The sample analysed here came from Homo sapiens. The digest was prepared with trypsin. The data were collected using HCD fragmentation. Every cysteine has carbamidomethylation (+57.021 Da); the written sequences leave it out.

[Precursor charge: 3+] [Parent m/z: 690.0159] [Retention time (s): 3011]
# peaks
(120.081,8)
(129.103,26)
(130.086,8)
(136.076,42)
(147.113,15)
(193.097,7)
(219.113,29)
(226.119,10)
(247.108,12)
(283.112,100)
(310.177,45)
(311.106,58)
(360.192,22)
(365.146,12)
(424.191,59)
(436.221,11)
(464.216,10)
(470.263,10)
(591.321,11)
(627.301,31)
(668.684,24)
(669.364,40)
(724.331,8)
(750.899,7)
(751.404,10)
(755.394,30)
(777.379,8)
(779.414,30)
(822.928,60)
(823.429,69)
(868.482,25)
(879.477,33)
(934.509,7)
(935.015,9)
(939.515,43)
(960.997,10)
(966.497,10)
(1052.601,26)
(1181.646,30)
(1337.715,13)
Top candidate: M(ox)YLSGYGVELAIKSTEYK (confidence 0.99)
Theoretical neutral mass: 2067.0234 Da | Mass error: +1.2 ppm | Backbone bonds with an ion: 14 of 17 | Source protein: UDP-glucose:glycoprotein glucosyltransferase 2 (UGGT2, Q9NYU1) | Location: 227-244 | Observed mass: 2067.026 Da
Peak labels:
129.103  y1-H2O
130.086  y1-NH3
136.076  immonium Y
147.113  y1
247.108  b2-CH4SO
283.112  a2
310.177  y2
311.106  b2
360.192  b3-CH4SO
365.146  internal SGYG
424.191  b3
470.263  y8^2
591.321  y10^2
627.301  y5
668.684  prec-CH4SO^3
669.364  y12^2
724.331  b7-CH4SO
750.899  y13^2
751.404  y13^2 M+1
755.394  y6
779.414  y14^2
822.928  y15^2
823.429  y15^2 M+1
868.482  y7
879.477  y16^2
939.515  y8
960.997  y17^2
1052.601  y9
1181.646  y10